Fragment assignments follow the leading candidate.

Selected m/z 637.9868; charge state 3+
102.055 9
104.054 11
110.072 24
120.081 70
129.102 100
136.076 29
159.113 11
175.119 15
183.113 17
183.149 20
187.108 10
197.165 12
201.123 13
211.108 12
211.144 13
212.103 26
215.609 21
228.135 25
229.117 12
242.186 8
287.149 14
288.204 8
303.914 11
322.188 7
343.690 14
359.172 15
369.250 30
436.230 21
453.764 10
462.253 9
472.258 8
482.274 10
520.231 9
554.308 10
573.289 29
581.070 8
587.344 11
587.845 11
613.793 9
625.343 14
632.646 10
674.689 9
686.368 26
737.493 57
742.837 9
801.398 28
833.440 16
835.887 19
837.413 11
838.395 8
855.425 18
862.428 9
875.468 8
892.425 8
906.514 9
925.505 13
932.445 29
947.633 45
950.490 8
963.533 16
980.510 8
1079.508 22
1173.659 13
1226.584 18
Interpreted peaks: 175.12 y1, 322.19 y2, 436.23 y3, 573.29 y4, 287.15 y4++, 801.40 y6, 932.45 y7, 1079.51 y8, 742.84 y11++, 835.89 y13++, 892.43 y14++, 242.19 b2, 686.37 b6, 343.69 b6++, 833.44 b7, 980.51 b8, 1226.58 b10, 613.79 b10++, 102.06 Imm-E, 104.05 Imm-M, 110.07 Imm-H, 120.08 Imm-F
Best match: KLSVEEFFMDLHNFR - secure, 99%
Mods: none
Formula: C88H130N22O24S
Error: +1.9 ppm
Matched intensity: 36%
Cleavages seen: 12 of 14
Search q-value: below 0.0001
Order taken from the database: S3-V4
Probable second peptide in the scan: LNPNFLVDFGKEPLGPALAHELR, 4+, precursor 637.60. Ions: 228.14 b2, 288.20 y2, 554.31 y4, 625.34 y5, 906.51 y8, 963.53 y9

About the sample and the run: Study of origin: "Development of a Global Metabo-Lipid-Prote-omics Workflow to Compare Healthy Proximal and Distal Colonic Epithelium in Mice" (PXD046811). Species of origin: Mus musculus. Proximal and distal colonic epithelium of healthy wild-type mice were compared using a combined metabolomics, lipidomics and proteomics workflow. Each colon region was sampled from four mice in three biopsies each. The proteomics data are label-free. Peptides were generated by digestion with trypsin. Fragmentation by HCD; spectra measured on Q Exactive HF-X.